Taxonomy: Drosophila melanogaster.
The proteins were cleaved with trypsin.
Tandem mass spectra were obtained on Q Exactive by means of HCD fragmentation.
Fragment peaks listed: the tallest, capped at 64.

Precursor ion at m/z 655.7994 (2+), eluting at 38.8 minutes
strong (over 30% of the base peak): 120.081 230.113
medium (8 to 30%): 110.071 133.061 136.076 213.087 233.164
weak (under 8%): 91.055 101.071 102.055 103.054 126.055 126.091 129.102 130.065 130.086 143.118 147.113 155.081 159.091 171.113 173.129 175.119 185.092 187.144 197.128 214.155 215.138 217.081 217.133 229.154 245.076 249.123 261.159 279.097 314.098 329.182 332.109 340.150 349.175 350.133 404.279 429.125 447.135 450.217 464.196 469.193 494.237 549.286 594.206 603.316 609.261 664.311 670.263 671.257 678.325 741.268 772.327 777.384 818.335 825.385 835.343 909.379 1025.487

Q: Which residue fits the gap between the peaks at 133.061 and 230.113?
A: A difference of 97.052 is observed; it matches proline (P), residue mass 97.053.

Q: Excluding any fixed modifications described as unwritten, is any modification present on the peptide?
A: No modifications to list.

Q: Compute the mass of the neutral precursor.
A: By the relation M = (m/z − 1.00728) × 2, M is 1309.584 Da.

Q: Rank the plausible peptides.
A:
- QIDESDFFVPN: 0.99

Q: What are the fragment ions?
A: 101.071 [a(1)], 102.055 [imm. E], 120.081 [imm. F], 133.061 [y(1)], 197.128 [internal VP], 213.087 [y(2)-NH3], 214.155 [a(2)], 217.081 [internal ES], 230.113 [y(2)], 245.076 [internal DE], 314.098 [internal DES-H2O], 329.182 [y(3)], 332.109 [internal DES], 340.150 [b(3)-NH3], 350.133 [internal SDF], 447.135 [internal DESD], 469.193 [b(4)-NH3], 670.263 [b(6)-H2O], 671.257 [b(6)-NH3], 825.385 [y(7)], 835.343 [b(7)]

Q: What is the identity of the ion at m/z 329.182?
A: The annotation at m/z 329.182 is y(3), which stands for the last 3 residues (VPN), charge 1+.

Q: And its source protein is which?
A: Larval serum protein 1 gamma chain (Lsp1gamma, P11997), residues 728 to 738.

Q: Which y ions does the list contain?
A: y1, y2, y3 and y7.